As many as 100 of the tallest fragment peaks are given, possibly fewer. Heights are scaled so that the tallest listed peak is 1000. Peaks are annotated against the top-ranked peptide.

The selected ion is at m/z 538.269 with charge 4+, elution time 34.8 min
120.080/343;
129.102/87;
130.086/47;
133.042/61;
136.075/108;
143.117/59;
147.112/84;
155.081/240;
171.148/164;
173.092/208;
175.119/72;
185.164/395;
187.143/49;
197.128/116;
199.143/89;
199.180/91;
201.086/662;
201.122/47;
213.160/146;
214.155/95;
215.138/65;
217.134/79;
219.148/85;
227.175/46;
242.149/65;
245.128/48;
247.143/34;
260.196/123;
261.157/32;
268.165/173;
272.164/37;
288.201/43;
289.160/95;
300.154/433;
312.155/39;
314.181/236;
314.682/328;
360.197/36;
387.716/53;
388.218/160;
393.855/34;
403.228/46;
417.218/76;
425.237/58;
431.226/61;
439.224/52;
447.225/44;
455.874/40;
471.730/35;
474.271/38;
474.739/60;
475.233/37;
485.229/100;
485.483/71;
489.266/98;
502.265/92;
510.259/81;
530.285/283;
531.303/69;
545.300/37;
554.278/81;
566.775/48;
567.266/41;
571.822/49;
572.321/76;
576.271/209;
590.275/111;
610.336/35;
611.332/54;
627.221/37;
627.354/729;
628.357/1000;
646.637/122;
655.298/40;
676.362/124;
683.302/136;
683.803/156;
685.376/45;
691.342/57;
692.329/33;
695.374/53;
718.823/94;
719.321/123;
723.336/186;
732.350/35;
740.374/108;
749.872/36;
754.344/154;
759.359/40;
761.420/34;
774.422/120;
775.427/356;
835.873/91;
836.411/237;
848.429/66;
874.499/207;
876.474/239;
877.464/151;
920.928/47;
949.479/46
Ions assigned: 175.119 is y1 +R; 289.160 is y2 +N; 360.197 is y3 +A; 417.218 is y4 +G; 554.278 is y5 +H; 740.374 is y7 +SV; 439.224 is y8++ +H; 474.739 is y9++ +A; 510.259 is y10++ +A; 590.275 is y11++ +C(cam); 393.855 is y11+++; 683.302 is y13++ +GE; 455.874 is y13+++; 718.823 is y14++ +A; 754.344 is y15++ +A; 835.873 is y16++ +Y; 920.928 is y18++ +GL; 646.637 is y19+++ +P; 485.229 is y19++++; 213.160 is b2 +VI; 185.164 is a2; 133.042 is imm C(cam); 136.075 is imm Y; 485.483 is y19++++ isotope; 683.803 is y13++ isotope; 719.321 is y14++ isotope
Top hit: VIPGLYAAGEC(cam)AAHSVHGANR, firm
Mods: carbamidomethylation on C11
Chemical formula: C92H144N30O28S
Matched intensity: 21%
Bonds covered: 16 of 20
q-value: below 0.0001
Neutral mass: 2149.047 Da
Residues whose order the peaks leave open: V1-I2, G4-L5, G9-E10, S15-V16

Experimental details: Taxonomy: Caenorhabditis elegans. The sample: material: embryos; treatment: heat stress (26 °C); extract: GFP-Trap immunoprecipitation. Digestion of the proteins employed trypsin. The measurements used Orbitrap Exploris 480 as the mass spectrometer and HCD for fragmentation.